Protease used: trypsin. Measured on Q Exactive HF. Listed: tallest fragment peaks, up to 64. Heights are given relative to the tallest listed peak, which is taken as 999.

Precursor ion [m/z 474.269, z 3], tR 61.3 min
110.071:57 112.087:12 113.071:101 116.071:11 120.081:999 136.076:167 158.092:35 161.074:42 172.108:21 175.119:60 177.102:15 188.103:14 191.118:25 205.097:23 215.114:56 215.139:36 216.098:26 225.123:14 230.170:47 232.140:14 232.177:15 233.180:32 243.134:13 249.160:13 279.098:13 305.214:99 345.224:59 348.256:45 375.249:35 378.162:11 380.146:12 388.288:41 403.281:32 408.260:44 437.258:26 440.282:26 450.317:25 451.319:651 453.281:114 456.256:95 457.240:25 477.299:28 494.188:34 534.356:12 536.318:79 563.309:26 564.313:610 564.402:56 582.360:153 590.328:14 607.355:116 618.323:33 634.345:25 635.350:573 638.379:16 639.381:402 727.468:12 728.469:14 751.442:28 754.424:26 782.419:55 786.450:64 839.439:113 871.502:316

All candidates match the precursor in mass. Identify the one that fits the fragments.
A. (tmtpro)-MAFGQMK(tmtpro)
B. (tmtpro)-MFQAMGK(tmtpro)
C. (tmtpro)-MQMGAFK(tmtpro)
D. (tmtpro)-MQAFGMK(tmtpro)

D; (tmtpro)-MQAFGMK(tmtpro).

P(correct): 99%
Explained peaks: {"451.319": "y1", "582.360": "y2", "639.381": "y3", "786.450": "y4", "564.313": "b2", "635.350": "b3", "782.419": "b4", "839.439": "b5", "618.323": "b3-NH3", "408.260": "a1", "536.318": "a2", "607.355": "a3", "754.424": "a4", "177.102": "int(FG-CO)", "205.097": "int(FG)", "120.081": "immonium F", "305.214": "intact tag"}